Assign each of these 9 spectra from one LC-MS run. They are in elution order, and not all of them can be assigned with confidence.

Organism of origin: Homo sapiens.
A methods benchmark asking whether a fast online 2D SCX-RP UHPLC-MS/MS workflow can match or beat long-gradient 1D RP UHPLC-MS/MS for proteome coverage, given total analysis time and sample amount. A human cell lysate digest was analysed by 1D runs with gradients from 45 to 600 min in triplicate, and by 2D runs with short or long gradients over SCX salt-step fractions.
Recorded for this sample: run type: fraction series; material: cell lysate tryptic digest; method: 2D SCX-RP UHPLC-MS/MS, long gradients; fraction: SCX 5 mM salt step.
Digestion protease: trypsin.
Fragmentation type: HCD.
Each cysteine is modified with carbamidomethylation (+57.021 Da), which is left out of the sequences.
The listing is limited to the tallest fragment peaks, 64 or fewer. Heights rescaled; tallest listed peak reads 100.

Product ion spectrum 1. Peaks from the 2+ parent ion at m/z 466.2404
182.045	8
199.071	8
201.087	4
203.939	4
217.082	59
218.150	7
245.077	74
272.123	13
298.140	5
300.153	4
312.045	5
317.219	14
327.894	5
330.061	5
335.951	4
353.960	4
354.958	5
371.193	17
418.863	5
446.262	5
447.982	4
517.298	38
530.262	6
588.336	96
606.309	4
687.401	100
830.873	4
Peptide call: N[Deamidated]EVAAEVAK (confident)
Precursor mass error: +0.5 ppm; Species: Homo sapiens
Peak annotations:
201.087  internal-AE
217.082  a2+
218.150  y2+
245.077  b2+
272.123  internal-AAE
300.153  internal-EVA
317.219  y3+
371.193  internal-EVAA
446.262  y4+
517.298  y5+
588.336  y6+
687.401  y7+

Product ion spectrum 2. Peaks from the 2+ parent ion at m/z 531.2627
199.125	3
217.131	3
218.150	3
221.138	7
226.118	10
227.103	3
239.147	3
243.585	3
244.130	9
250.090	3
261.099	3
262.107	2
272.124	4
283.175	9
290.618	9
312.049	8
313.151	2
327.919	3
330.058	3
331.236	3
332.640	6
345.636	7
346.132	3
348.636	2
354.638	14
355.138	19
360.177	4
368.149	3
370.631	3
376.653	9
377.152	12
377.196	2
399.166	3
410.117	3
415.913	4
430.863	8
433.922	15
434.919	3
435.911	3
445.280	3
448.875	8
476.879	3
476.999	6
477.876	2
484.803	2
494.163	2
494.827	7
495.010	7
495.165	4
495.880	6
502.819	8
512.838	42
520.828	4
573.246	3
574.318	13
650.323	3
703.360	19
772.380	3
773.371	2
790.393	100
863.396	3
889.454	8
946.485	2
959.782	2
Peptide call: N[Deamidated]GVSEENLAK (confident)
Precursor mass error: +6.8 ppm; Species: Homo sapiens
Peak annotations:
218.150  y2+
244.130  a3+
272.124  b3+
331.236  y3+
445.280  y4+
574.318  y5+
703.360  y6+
772.380  y7-H2O+
773.371  y7-NH3+
790.393  y7+
889.454  y8+
946.485  y9+

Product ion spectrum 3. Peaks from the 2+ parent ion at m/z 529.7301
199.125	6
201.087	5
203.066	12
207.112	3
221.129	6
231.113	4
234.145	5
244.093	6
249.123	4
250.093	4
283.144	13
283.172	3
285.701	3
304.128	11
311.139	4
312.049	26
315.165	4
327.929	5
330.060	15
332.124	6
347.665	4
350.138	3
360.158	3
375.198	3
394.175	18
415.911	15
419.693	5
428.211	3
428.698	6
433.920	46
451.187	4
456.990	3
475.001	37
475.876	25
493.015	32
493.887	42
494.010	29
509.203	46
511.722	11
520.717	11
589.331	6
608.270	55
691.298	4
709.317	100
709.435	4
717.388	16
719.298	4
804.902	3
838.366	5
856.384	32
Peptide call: N[Deamidated]SFTVDCSK (confident)
Precursor mass error: +6.6 ppm; Species: Homo sapiens
Peak annotations:
203.066  b2+
221.129  internal-FT-CO
231.113  internal-FT-H2O
234.145  y2+
249.123  internal-FT
332.124  b3-H2O+
350.138  b3+
394.175  y3+
419.693  y7-H2O++
428.698  y7++
451.187  b4+
509.203  y4+
520.717  precursor-H2O++
608.270  y5+
691.298  y6-H2O+
709.317  y6+
838.366  y7-H2O+
856.384  y7+

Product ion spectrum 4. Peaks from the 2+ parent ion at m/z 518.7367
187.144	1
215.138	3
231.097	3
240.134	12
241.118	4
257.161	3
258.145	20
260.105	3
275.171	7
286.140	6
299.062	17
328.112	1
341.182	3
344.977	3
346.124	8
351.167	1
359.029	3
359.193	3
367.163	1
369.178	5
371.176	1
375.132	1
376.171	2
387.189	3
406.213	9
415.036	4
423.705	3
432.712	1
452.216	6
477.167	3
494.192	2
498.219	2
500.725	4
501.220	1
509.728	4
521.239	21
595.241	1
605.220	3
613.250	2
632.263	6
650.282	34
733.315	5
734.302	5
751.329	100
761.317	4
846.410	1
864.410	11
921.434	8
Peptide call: N[Deamidated]GLTEDMQK (confident)
Precursor mass error: +4.4 ppm; Species: Homo sapiens
Peak annotations:
187.144  internal-LT-CO
215.138  internal-LT
231.097  internal-TE
257.161  y2-H2O+
258.145  a3+
260.105  internal-MQ
275.171  y2+
286.140  b3+
328.112  internal-TED-H2O
346.124  internal-TED
359.193  a4+
367.163  y6-H2O++
369.178  b4-H2O+
375.132  internal-DMQ
376.171  y6++
387.189  b4+
406.213  y3+
423.705  y7-H2O++
432.712  y7++
452.216  y8-H2O++
477.167  internal-TEDM
498.219  b5-H2O+
509.728  precursor-H2O++
521.239  y4+
613.250  b6-H2O+
632.263  y5-H2O+
650.282  y5+
733.315  y6-H2O+
734.302  y6-NH3+
751.329  y6+
846.410  y7-H2O+
864.410  y7+
921.434  y8+

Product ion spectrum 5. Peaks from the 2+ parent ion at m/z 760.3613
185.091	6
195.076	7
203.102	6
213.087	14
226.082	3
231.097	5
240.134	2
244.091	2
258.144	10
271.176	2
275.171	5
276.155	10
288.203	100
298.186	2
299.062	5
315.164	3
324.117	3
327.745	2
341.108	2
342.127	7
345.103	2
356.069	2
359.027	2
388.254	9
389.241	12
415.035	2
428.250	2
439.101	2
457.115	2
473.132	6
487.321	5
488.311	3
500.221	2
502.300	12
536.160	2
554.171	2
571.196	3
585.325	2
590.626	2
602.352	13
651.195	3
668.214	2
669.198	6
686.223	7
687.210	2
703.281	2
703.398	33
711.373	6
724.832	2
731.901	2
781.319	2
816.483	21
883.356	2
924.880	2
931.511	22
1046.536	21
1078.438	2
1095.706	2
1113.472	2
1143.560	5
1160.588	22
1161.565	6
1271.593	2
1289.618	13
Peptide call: ETENDDLTNVIQ[Deamidated]K (likely); or ETENDDLTN[Deamidated]VIQK (unlikely)
Species: Homo sapiens
Peak annotations, assuming the first:
203.102  a2+
213.087  b2-H2O+
226.082  internal-EN-H2O
231.097  b2+
244.091  internal-EN
258.144  y2-H2O+
276.155  y2+
315.164  internal-TNV
342.127  b3-H2O+
345.103  internal-NDD
389.241  y3+
428.250  internal-LTNV
488.311  y4+
571.196  b5-H2O+
585.325  y5-NH3+
602.352  y5+
686.223  b6-H2O+
687.210  b6-NH3+
703.398  y6+
816.483  y7+
931.511  y8+
1046.536  y9+
1113.472  b10-H2O+
1143.560  y10-NH3+
1160.588  y10+
1271.593  y11-H2O+
1289.618  y11+

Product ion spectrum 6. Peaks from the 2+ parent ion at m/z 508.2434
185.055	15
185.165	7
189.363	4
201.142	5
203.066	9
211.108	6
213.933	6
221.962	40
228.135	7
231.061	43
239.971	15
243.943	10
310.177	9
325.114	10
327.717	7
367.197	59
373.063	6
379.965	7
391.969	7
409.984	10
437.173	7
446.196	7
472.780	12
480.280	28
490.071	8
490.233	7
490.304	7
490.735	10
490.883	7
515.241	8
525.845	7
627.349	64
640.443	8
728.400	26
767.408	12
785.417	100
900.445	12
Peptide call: N[Deamidated]DGTFIGYK (confident)
Precursor mass error: +6.3 ppm; Species: Homo sapiens
Peak annotations:
203.066  a2+
231.061  b2+
310.177  y2+
367.197  y3+
480.280  y4+
627.349  y5+
728.400  y6+
767.408  y7-H2O+
785.417  y7+
900.445  y8+

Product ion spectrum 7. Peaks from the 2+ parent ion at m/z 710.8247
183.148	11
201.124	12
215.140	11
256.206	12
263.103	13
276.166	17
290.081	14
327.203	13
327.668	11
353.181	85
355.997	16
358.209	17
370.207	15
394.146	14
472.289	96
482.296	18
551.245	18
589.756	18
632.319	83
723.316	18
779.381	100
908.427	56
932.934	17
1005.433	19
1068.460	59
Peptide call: [Gln->pyro-Glu]-QLQCEFCPVTR (confident)
Precursor mass error: +5.2 ppm
Peak annotations:
201.124  internal-VT
276.166  y2+
290.081  internal-CE
353.181  b3+
358.209  y3-NH3+
472.289  y4+
589.756  y9-H2O++
632.319  y5+
779.381  y6+
908.427  y7+
1068.460  y8+

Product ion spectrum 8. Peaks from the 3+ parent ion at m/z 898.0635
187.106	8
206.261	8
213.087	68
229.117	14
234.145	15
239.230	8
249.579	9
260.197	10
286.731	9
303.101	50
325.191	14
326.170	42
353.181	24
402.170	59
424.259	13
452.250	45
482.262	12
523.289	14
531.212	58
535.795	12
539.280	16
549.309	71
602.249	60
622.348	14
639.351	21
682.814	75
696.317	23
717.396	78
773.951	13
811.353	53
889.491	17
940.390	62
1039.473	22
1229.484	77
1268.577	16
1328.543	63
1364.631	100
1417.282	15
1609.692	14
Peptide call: APLATGEDDDDEVPDLVEN[Deamidated]FDEASK (probable)
Precursor mass error: +4.7 ppm; Species: Homo sapiens
Peak annotations:
234.145  y2+
326.170  internal-EVP
682.814  y12++
696.317  y6+
811.353  y7+
940.390  y8+
1039.473  y9+
1229.484  b12+
1328.543  b13+
1364.631  y12+

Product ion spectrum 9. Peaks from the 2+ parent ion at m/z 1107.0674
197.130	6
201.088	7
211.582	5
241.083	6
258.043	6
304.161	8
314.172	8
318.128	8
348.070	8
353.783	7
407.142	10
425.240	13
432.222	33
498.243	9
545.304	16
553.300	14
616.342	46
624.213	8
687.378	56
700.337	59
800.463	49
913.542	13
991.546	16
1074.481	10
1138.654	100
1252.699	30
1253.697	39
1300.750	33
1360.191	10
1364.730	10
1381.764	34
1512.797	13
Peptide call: QLTVQMMQ[Deamidated]NPQILAALQER (possible); or QLTVQMMQN[Deamidated]PQILAALQER (unlikely)
Species: Homo sapiens
Peak annotations, assuming the first:
304.161  y2+
425.240  b4-NH3+
432.222  y3+
545.304  y4+
553.300  b5-NH3+
616.342  y5+
687.378  y6+
800.463  y7+
913.542  y8+
1138.654  y10+
1252.699  y11+
1253.697  y11+ isotope
1364.730  y12-NH3+
1512.797  y13+